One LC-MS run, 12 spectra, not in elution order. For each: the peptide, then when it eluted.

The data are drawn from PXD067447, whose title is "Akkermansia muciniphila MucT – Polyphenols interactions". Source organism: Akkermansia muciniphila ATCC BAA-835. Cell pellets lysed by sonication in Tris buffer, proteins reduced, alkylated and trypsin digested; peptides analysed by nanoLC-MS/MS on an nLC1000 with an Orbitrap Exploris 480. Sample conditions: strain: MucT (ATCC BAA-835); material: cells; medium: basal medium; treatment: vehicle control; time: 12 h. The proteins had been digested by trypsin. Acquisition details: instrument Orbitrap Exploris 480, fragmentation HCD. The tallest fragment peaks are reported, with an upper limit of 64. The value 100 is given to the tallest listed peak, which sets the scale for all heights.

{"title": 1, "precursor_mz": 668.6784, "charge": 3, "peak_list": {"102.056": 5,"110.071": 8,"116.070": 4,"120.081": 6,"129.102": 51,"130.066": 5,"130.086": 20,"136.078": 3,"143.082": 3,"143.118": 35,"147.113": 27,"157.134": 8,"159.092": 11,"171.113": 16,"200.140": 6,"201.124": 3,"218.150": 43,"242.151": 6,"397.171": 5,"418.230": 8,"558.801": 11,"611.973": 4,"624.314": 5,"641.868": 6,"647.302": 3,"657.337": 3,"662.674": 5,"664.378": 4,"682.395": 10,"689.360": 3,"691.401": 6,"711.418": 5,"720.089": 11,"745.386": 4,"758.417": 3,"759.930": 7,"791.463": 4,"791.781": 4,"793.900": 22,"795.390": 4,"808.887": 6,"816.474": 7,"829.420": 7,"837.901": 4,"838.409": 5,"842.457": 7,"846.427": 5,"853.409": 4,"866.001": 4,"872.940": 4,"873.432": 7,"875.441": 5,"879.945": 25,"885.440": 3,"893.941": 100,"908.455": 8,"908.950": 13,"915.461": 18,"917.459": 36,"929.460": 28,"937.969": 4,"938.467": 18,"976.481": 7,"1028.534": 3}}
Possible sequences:
1. GLAALREMWTWRDAEAK 0.99
Assignments: 102.056 [imm. E], 129.102 [y1-H2O], 130.086 [y1-NH3], 143.082 [AA internal], 143.118 [a2], 147.113 [y1], 159.092 [imm. W], 171.113 [b2], 200.140 [y2-H2O], 201.124 [y2-NH3], 218.150 [y2], 242.151 [b3], 418.230 [y4], 611.973 [y15^3], 647.302 [y10^2], 662.674 [parent-H2O^3], 689.360 [y6], 711.418 [b7], 793.900 [b13^2], 829.420 [b14^2], 837.901 [y13-NH3^2], 838.409 [y13-NH3^2 isotope], 842.457 [b8], 846.427 [y13^2], 872.940 [y14-H2O^2], 873.432 [y14-NH3^2], 875.441 [y7], 893.941 [b15^2], 908.455 [y15-H2O^2], 908.950 [y15-NH3^2], 917.459 [y15^2], 929.460 [b16^2], 976.481 [y8], 1028.534 [b9]
tR = 34.8 min

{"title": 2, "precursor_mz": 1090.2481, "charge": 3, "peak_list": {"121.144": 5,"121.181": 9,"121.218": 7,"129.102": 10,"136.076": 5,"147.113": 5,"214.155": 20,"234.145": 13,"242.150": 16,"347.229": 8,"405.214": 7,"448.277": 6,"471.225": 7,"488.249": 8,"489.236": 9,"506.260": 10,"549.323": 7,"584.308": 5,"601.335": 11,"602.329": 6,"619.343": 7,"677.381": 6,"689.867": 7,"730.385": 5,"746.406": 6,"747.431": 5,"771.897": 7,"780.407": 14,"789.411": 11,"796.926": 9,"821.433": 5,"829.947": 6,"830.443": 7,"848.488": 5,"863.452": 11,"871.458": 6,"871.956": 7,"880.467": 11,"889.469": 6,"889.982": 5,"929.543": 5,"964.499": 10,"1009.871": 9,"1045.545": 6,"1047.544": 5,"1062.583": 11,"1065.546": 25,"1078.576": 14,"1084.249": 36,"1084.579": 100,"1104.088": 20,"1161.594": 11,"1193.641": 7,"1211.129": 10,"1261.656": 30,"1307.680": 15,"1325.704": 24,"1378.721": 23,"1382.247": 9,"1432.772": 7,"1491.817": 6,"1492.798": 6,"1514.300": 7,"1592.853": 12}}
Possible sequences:
1. QIYTLKTVDNATQTVTIANKTTGEQTTLSK 0.99
Assignments: 129.102 [y1-H2O], 136.076 [imm. Y], 147.113 [y1], 214.155 [a2], 234.145 [y2], 242.150 [b2], 347.229 [y3], 405.214 [b3], 448.277 [y4], 488.249 [b4-H2O], 489.236 [b4-NH3], 506.260 [b4], 549.323 [y5], 601.335 [b5-H2O], 619.343 [b5], 677.381 [y6], 689.867 [y13^2], 730.385 [b13-NH3^2], 746.406 [y14^2], 747.431 [b6], 780.407 [b14-H2O^2], 789.411 [b14^2], 796.926 [y15^2], 829.947 [b15-H2O^2], 830.443 [b15-NH3^2], 848.488 [b7], 863.452 [y8], 880.467 [b16-H2O^2], 889.469 [b16^2], 929.543 [b8-H2O], 964.499 [y9], 1009.871 [y28^3], 1045.545 [b9-NH3], 1047.544 [y10-H2O], 1062.583 [b9], 1065.546 [y10], 1084.249 [parent-H2O^3], 1084.579 [parent-NH3^3], 1104.088 [y21^2], 1161.594 [y22^2], 1193.641 [y11], 1211.129 [y23^2], 1261.656 [y24^2], 1307.680 [y12], 1325.704 [y25^2], 1378.721 [y13], 1382.247 [y26^2], 1432.772 [y27^2], 1491.817 [y14], 1514.300 [y28^2], 1592.853 [y15]
tR = 26.7 min

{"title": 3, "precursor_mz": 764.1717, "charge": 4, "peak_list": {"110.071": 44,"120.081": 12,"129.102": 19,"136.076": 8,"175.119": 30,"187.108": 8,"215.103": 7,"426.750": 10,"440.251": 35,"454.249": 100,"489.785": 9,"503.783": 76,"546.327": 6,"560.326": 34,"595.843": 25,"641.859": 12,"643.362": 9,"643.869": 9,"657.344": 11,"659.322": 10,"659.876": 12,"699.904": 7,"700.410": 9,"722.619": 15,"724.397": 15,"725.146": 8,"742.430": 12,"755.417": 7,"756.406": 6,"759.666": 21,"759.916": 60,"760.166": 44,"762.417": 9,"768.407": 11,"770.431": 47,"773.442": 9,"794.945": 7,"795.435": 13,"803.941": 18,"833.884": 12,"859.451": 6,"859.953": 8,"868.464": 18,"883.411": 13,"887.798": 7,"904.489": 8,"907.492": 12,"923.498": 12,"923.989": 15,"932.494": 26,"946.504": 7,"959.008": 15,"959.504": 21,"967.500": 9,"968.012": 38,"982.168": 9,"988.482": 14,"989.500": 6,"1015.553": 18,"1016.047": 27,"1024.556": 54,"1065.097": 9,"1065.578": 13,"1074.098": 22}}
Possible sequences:
1. ARAPFNLHVLAQEAALAALEDREHVRR 0.99
Assignments: 110.071 [imm. H], 120.081 [imm. F], 175.119 [y1], 426.750 [y6^2], 440.251 [b12^3], 454.249 [b8^2], 503.783 [b9^2], 560.326 [b10^2], 595.843 [b11^2], 657.344 [b6], 659.876 [b12^2], 724.397 [b13^2], 759.666 [parent-H2O^4], 759.916 [b14^2], 770.431 [b7], 794.945 [y14-H2O^2], 795.435 [b15^2], 803.941 [y14^2], 859.451 [y15-H2O^2], 859.953 [y15-NH3^2], 868.464 [y15^2], 907.492 [b8], 923.989 [y16-NH3^2], 932.494 [y16^2], 959.008 [y17-H2O^2], 959.504 [y17-NH3^2], 968.012 [y17^2], 1015.553 [y18-H2O^2], 1016.047 [y18-NH3^2], 1024.556 [y18^2], 1065.578 [y19-NH3^2], 1074.098 [y19^2]
tR = 34.1 min

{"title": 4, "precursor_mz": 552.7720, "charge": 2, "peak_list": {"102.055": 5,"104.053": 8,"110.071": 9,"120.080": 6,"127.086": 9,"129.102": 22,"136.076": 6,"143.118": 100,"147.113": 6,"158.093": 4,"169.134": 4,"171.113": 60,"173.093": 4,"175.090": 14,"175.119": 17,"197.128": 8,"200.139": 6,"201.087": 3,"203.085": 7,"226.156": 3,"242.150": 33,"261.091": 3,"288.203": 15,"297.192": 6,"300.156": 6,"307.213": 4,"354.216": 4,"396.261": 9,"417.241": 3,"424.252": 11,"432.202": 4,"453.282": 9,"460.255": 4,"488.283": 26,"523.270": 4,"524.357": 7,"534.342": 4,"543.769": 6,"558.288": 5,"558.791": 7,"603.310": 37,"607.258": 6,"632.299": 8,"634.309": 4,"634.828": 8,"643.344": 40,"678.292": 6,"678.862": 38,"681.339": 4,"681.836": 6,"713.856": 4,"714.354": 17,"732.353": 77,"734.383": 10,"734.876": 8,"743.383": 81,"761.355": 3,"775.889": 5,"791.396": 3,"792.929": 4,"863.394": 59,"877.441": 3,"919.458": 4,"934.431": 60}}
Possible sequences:
1. GLAMEDAEIR 0.99
Assignments: 102.055 [imm. E], 104.053 [imm. M], 143.118 [a2], 158.093 [y1-NH3], 171.113 [b2], 173.093 [AE-CO internal], 175.090 [AM-CO internal], 175.119 [y1], 201.087 [AE internal], 203.085 [AM internal], 242.150 [b3], 261.091 [ME internal], 288.203 [y2], 432.202 [y7^2], 488.283 [y4], 543.769 [parent-H2O^2], 603.310 [y5], 732.353 [y6], 863.394 [y7], 934.431 [y8]
tR = 23.3 min

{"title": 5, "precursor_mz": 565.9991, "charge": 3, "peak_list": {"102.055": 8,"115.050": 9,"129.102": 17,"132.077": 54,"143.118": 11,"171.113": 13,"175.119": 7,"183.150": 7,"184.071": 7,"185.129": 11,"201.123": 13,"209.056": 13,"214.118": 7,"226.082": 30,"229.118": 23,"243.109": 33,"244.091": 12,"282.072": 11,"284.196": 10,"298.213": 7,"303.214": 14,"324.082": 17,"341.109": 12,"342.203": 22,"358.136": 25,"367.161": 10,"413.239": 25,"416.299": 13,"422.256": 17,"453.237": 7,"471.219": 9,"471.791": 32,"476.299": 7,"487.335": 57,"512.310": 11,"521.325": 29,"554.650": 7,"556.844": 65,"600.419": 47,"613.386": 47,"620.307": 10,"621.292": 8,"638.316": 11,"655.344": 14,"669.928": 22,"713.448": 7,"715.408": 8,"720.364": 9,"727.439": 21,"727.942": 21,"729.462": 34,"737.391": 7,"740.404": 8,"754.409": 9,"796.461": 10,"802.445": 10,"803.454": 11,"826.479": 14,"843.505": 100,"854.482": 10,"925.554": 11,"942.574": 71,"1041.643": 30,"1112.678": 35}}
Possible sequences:
1. NQDLLAVVNEIAIRK 0.99
Assignments: 102.055 [imm. E], 129.102 [y1-H2O], 143.118 [AV-CO internal], 171.113 [AV internal], 185.129 [LA internal], 201.123 [DL-CO internal], 214.118 [VN internal], 226.082 [b2-NH3], 229.118 [DL internal], 243.109 [b2], 244.091 [QD internal], 284.196 [LAV internal], 298.213 [LLA internal], 303.214 [y2], 341.109 [b3-NH3], 342.203 [DLL internal], 358.136 [b3], 413.239 [DLLA internal], 416.299 [y3], 422.256 [y7^2], 471.219 [b4], 471.791 [y8^2], 487.335 [y4], 521.325 [y9^2], 556.844 [y10^2], 600.419 [y5], 613.386 [y11^2], 638.316 [b6-NH3], 655.344 [b6], 669.928 [y12^2], 727.439 [y13^2], 727.942 [y13^2 isotope], 729.462 [y6], 754.409 [b7], 826.479 [y7-NH3], 843.505 [y7], 925.554 [y8-NH3], 942.574 [y8], 1041.643 [y9], 1112.678 [y10]
tR = 40.7 min

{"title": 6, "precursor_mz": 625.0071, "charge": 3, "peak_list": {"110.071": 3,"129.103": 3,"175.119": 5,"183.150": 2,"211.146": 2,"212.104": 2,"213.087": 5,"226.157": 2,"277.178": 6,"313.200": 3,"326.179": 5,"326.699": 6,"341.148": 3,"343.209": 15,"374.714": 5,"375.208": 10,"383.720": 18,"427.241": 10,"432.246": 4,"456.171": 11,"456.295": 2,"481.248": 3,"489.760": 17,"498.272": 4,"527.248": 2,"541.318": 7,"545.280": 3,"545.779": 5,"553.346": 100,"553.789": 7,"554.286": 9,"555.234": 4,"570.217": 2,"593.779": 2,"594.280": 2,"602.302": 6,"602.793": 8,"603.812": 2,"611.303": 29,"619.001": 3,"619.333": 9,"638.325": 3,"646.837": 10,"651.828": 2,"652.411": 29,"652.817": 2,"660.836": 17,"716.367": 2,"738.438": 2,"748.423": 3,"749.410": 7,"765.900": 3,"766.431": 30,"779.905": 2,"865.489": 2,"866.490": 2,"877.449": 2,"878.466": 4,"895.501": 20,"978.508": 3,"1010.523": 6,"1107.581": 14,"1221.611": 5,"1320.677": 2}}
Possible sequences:
1. VGRNPKNPDQDVPIPAR 0.99
Assignments: 129.103 [a2], 175.119 [y1], 183.150 [PI-CO internal], 211.146 [PI internal], 212.104 [NP internal], 213.087 [PD internal], 226.157 [PK internal], 277.178 [y5^2], 313.200 [b3], 326.179 [y3-NH3], 326.699 [b6^2], 341.148 [PDQ internal], 343.209 [y3], 374.714 [b7-H2O^2], 375.208 [b7-NH3^2], 383.720 [b7^2], 427.241 [b4], 432.246 [b8^2], 456.171 [PDQD internal], 456.295 [y4], 481.248 [b9-NH3^2], 489.760 [b9^2], 545.280 [b10-NH3^2], 545.779 [y10-NH3^2], 553.346 [y5], 553.789 [b10^2], 554.286 [b10^2 isotope], 602.302 [b11-H2O^2], 602.793 [b11-NH3^2], 611.303 [b11^2], 619.001 [parent-H2O^3], 619.333 [parent-NH3^3], 651.828 [b12-H2O^2], 652.411 [y6], 660.836 [b12^2], 738.438 [a7], 748.423 [b7-H2O], 749.410 [b7-NH3], 765.900 [b14^2], 766.431 [b7], 878.466 [y8-NH3], 895.501 [y8], 978.508 [b9], 1010.523 [y9], 1107.581 [y10], 1320.677 [b12]
tR = 14.0 min

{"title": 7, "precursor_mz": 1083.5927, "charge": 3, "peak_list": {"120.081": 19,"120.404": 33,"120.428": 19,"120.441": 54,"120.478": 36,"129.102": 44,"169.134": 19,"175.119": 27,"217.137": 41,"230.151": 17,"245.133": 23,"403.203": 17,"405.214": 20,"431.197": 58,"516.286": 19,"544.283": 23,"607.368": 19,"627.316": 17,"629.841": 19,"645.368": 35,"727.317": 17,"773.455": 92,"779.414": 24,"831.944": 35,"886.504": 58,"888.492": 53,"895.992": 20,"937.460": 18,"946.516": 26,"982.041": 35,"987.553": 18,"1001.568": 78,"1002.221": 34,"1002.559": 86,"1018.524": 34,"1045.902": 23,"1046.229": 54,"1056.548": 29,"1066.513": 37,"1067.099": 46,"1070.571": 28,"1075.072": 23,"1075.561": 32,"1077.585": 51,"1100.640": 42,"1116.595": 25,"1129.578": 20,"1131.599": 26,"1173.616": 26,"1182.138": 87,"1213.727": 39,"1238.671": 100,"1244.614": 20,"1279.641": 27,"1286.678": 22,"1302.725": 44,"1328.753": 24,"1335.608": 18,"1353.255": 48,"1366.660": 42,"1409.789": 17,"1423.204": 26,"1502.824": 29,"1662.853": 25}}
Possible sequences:
1. IMGEITKITEGIATKGNYDLVLDKSAQALR 0.99
Assignments: 175.119 [y1], 217.137 [a2], 230.151 [TK internal], 245.133 [b2], 403.203 [a4], 431.197 [b4], 516.286 [a5], 544.283 [b5], 607.368 [y11^2], 627.316 [b6-H2O], 645.368 [y6], 773.455 [y7], 831.944 [y15^2], 886.504 [b8], 888.492 [y8], 895.992 [y16^2], 946.516 [y17^2], 982.041 [y18^2], 987.553 [b9], 1001.568 [y9], 1002.221 [y28^3], 1002.559 [y28^3 isotope], 1018.524 [b19^2], 1045.902 [y29^3], 1046.229 [y29^3 isotope], 1067.099 [y20^2], 1075.072 [b20^2], 1077.585 [parent-H2O^3], 1100.640 [y10], 1116.595 [b10], 1131.599 [y21^2], 1173.616 [b11], 1182.138 [y22^2], 1213.727 [y11], 1238.671 [b23^2], 1328.753 [y12], 1353.255 [y25^2], 1409.789 [y26^2], 1502.824 [y28^2]
tR = 37.5 min

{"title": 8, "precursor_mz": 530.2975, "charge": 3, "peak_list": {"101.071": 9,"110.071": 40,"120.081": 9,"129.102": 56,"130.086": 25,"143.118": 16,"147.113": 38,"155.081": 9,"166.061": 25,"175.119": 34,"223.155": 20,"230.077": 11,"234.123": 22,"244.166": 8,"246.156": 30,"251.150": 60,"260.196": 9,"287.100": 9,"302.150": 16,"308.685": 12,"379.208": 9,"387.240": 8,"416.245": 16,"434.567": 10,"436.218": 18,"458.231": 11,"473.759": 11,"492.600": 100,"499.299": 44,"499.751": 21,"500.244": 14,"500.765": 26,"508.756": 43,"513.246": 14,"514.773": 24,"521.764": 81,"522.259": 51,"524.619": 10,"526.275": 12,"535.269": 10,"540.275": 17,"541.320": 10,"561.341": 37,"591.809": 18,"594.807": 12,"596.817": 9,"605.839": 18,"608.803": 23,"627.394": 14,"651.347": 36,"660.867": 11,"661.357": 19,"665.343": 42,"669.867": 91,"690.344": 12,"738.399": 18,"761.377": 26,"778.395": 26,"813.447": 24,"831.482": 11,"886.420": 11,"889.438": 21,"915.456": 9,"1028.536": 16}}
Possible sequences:
1. LHQENRLHPGFIK 0.98
Assignments: 101.071 [imm. Q], 110.071 [imm. H], 120.081 [imm. F], 129.102 [y1-H2O], 130.086 [y1-NH3], 147.113 [y1], 223.155 [a2], 251.150 [b2], 260.196 [y2], 302.150 [PGF internal], 379.208 [b3], 492.600 [y12^3], 514.773 [b8^2], 524.619 [parent-NH3^3], 541.320 [y9^2], 561.341 [y5], 591.809 [b10^2], 605.839 [y10^2], 660.867 [y11-H2O^2], 661.357 [y11-NH3^2], 665.343 [b11^2], 669.867 [y11^2], 738.399 [y12^2], 778.395 [b6], 1028.536 [b8]
tR = 13.3 min

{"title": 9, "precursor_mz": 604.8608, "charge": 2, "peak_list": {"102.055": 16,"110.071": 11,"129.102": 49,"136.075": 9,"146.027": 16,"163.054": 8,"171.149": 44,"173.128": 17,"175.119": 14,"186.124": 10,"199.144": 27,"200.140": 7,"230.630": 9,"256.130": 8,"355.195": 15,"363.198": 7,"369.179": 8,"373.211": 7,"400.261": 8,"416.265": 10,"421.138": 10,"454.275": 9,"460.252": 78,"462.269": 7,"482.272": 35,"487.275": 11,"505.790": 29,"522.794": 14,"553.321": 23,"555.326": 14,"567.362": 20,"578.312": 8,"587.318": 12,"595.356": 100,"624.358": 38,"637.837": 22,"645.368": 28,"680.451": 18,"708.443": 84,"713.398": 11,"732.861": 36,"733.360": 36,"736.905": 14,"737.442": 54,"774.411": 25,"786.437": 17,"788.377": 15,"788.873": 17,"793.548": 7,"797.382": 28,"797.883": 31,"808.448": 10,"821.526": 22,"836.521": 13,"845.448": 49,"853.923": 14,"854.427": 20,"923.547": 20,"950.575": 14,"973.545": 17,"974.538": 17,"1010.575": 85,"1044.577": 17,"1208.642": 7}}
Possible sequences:
1. VVSSVLAHAGLR 0.99
Assignments: 110.071 [imm. H], 171.149 [a2], 175.119 [y1], 199.144 [b2], 355.195 [b4-H2O], 373.211 [b4], 416.265 [y4], 462.269 [y9^2], 505.790 [y10^2], 553.321 [y5], 555.326 [y11^2], 624.358 [y6], 737.442 [y7], 836.521 [y8], 923.547 [y9], 1010.575 [y10]
tR = 22.3 min

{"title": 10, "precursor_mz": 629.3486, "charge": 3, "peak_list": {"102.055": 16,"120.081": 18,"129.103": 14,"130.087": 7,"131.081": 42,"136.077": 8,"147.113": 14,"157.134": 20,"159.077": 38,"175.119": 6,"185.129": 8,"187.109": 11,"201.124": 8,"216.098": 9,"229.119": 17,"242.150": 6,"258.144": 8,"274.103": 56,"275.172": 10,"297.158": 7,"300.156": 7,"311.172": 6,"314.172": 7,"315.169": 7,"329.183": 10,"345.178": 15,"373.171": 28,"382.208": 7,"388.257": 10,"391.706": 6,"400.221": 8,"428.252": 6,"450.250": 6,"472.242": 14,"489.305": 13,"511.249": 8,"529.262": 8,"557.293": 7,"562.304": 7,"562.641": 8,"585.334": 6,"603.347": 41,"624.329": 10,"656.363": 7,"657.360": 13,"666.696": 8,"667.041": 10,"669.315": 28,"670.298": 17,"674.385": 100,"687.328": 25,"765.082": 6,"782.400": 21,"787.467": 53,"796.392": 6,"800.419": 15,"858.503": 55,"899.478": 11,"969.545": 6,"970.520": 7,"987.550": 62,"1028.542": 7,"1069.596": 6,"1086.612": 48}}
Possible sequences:
1. SADVVNTIVEAIANTLQK 0.99
Assignments: 102.055 [imm. E], 129.103 [y1-H2O], 130.087 [y1-NH3], 131.081 [a2], 147.113 [y1], 157.134 [AI-CO internal], 159.077 [b2], 185.129 [AI internal], 201.124 [VE-CO internal], 216.098 [NT internal], 229.119 [VE internal], 242.150 [LQ internal], 258.144 [y2-NH3], 274.103 [b3], 275.172 [y2], 297.158 [VNT-H2O internal], 300.156 [VEA internal], 314.172 [DVV internal], 315.169 [VNT internal], 329.183 [y6-NH3^2], 345.178 [a4], 373.171 [b4], 388.257 [y3], 400.221 [IANT internal], 428.252 [VNTI internal], 472.242 [b5], 489.305 [y4], 585.334 [y5-H2O], 603.347 [y5], 656.363 [y6-H2O], 657.360 [y6-NH3], 669.315 [b7-H2O], 670.298 [b7-NH3], 674.385 [y6], 687.328 [b7], 782.400 [b8-H2O], 787.467 [y7], 800.419 [b8], 858.503 [y8], 899.478 [b9], 969.545 [y9-H2O], 970.520 [y9-NH3], 987.550 [y9], 1028.542 [b10], 1069.596 [y10-NH3], 1086.612 [y10]
tR = 56.9 min

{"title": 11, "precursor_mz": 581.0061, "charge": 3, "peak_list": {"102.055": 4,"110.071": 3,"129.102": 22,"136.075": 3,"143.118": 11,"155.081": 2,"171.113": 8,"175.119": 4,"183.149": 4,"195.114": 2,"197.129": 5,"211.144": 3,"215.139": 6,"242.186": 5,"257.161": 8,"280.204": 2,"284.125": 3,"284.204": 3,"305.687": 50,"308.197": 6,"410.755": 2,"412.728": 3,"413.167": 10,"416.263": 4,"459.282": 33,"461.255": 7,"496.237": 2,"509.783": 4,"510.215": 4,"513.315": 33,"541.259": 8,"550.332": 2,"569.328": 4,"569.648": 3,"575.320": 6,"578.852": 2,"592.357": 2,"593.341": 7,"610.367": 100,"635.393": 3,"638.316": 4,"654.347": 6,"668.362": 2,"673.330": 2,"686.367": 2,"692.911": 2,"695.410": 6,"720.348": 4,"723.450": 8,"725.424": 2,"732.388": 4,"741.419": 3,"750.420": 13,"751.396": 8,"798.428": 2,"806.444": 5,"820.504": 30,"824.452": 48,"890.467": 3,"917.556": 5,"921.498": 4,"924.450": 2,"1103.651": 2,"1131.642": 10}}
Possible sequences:
1. GLLKPGEEPPLPPGAIR 0.99
Assignments: 102.055 [imm. E], 143.118 [a2], 155.081 [PG internal], 171.113 [b2], 175.119 [y1], 183.149 [PL-CO internal], 195.114 [PP internal], 211.144 [PL internal], 242.186 [LK internal], 257.161 [y5^2], 284.125 [PGE internal], 305.687 [y6^2], 308.197 [PPL internal], 410.755 [y8^2], 412.728 [b8^2], 413.167 [PGEE internal], 416.263 [y4], 459.282 [y9^2], 461.255 [b9^2], 509.783 [b10^2], 510.215 [PGEEP internal], 513.315 [y5], 593.341 [y6-NH3], 610.367 [y6], 695.410 [b7], 723.450 [y7], 806.444 [b8-H2O], 820.504 [y8], 824.452 [b8], 917.556 [y9], 921.498 [b9], 1103.651 [a11], 1131.642 [b11]
tR = 27.3 min

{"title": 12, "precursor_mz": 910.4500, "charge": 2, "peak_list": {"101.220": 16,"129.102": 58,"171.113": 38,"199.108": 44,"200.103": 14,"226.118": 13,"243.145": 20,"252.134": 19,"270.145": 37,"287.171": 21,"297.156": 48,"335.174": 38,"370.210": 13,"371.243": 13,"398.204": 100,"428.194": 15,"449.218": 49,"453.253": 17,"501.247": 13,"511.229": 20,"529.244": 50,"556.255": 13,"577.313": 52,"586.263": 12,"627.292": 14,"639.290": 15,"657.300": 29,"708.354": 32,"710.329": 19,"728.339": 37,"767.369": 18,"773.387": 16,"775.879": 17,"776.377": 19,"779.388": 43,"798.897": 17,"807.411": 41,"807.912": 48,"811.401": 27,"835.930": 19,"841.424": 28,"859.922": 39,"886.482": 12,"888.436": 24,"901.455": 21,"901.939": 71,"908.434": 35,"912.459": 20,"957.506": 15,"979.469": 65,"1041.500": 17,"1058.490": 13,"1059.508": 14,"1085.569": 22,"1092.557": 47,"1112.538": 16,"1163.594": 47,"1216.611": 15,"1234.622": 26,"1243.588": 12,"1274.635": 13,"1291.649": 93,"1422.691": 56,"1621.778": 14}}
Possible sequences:
1. TPAQMGAALAEAMKNKGM 0.99
Assignments: 171.113 [a2], 199.108 [b2], 200.103 [AQ internal], 243.145 [KN internal], 252.134 [b3-H2O], 270.145 [b3], 297.156 [PAQ internal], 335.174 [y3], 370.210 [a4], 371.243 [KNK internal], 398.204 [b4], 428.194 [PAQM internal], 449.218 [y4], 501.247 [a5], 511.229 [b5-H2O], 529.244 [b5], 556.255 [PAQMGA internal], 577.313 [y5], 586.263 [b6], 639.290 [b7-H2O], 657.300 [b7], 708.354 [y6], 710.329 [b8-H2O], 728.339 [b8], 767.369 [y15-NH3^2], 775.879 [y15^2], 776.377 [y15^2 isotope], 779.388 [y7], 798.897 [b16-NH3^2], 807.411 [b16^2], 807.912 [b16^2 isotope], 811.401 [y16^2], 835.930 [b17^2], 841.424 [b9], 859.922 [y17^2], 901.939 [parent-NH3^2], 908.434 [y8], 912.459 [b10], 979.469 [y9], 1041.500 [b11], 1092.557 [y10], 1112.538 [b12], 1163.594 [y11], 1216.611 [y12-H2O], 1234.622 [y12], 1243.588 [b13], 1274.635 [y13-NH3], 1291.649 [y13], 1422.691 [y14], 1621.778 [y16]
tR = 36.4 min